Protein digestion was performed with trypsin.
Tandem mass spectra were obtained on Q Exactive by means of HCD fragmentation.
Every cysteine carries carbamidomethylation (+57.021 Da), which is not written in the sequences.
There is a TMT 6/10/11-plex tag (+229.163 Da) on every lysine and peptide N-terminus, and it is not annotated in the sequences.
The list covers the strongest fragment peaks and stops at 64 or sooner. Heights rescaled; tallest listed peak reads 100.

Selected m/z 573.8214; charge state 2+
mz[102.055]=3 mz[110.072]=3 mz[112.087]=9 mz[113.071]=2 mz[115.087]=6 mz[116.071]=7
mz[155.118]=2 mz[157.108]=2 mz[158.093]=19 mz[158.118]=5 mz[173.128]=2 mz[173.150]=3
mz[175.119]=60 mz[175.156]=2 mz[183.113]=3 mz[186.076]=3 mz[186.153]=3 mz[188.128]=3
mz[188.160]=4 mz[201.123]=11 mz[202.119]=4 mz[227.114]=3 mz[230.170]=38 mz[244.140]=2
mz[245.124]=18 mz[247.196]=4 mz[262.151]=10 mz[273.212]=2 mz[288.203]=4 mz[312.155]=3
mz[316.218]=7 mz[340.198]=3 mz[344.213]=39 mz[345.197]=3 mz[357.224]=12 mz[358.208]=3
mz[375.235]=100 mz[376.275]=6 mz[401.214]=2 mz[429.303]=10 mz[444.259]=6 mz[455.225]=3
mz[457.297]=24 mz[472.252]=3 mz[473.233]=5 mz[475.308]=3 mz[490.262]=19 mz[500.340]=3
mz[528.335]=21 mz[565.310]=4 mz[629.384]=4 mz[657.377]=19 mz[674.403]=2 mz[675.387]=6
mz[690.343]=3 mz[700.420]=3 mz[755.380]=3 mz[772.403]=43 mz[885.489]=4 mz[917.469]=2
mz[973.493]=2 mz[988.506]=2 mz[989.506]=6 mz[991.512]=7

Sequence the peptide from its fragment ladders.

Neutral mass 1145.628 Da (precursor m/z 573.8214, 2+).

Starting from water plus a proton (19.018), the y series reads from the C-terminus:
y1 175.119: +156.101 = R
y2 262.151: +87.032 = S
y3 375.235: +113.084 = L/I
y4 490.262: +115.027 = possibly D
y6 690.343: +200.081 = a mass that would fit A + E
Step from the last y ion to MH+: 456.29 = a mass that would fit A + R, or L/I + N, or Q + V, after taking off the terminal +229.16

The b series is read from the N-terminus and starts from a proton (1.007):
b1 344.213: +343.206 = N with the terminal +229.16
b2 457.297: +113.084 = L/I
b3 528.335: +71.038 = A
b4 657.377: +129.042 = E
b5 772.403: +115.026 = possibly D
b6 885.489: +113.086 = L/I
Remainder from the last b ion to MH+ minus water: 243.14 = a mass that would fit R + S

Result: NLAE<115.026>LSR, incomplete where a mass is shown. I and L are not distinguished.

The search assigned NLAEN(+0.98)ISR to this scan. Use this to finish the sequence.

Gap 115.026 -> N(+0.98) (115.027)
Calculated mass 1145.624 Da; observed 1145.628 Da.

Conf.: 0.99
Peak labels: 102.055 imm. E; 112.087 imm. R-NH3; 157.108 y1-H2O; 158.093 y1-NH3; 173.128 internal IS-CO; 175.119 y1; 183.113 internal IS-H2O; 201.123 internal IS; 230.170 tag ion; 244.140 y2-H2O; 245.124 y2-NH3; 262.151 y2; 316.218 a1; 344.213 b1; 357.224 y3-H2O; 358.208 y3-NH3; 375.235 y3; 429.303 a2; 457.297 b2; 472.252 y4-H2O; 473.233 y4-NH3; 490.262 y4; 500.340 a3; 528.335 b3; 565.310 precursor-NH3(2+); 629.384 a4; 657.377 b4; 690.343 y6; 755.380 b5-NH3; 772.403 b5; 885.489 b6